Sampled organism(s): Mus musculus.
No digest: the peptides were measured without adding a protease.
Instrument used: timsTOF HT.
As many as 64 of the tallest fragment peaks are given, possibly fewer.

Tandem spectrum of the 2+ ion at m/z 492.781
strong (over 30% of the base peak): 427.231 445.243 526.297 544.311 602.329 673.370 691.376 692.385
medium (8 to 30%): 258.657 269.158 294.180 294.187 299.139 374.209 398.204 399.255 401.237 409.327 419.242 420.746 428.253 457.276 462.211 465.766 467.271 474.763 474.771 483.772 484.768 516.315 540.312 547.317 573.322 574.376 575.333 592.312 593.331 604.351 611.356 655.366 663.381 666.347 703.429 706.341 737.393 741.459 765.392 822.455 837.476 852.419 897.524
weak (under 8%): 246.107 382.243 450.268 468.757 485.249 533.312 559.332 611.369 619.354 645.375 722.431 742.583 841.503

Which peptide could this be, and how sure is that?
SGTKAVFKF [high]

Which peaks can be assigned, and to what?
246.107 → b3
294.180 → y2
374.209 → b4
401.237 → b8-18^2
420.746 → y7^2
427.231 → b5-18
445.243 → b5
483.772 → precursor-18^2
516.315 → a6
526.297 → b6-18
540.312 → y4
544.311 → b6
611.356 → y5
663.381 → a7
673.370 → b7-18
691.376 → b7
722.431 → y6-17
897.524 → y8

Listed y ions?
y2, y4, y5, y7 and y8.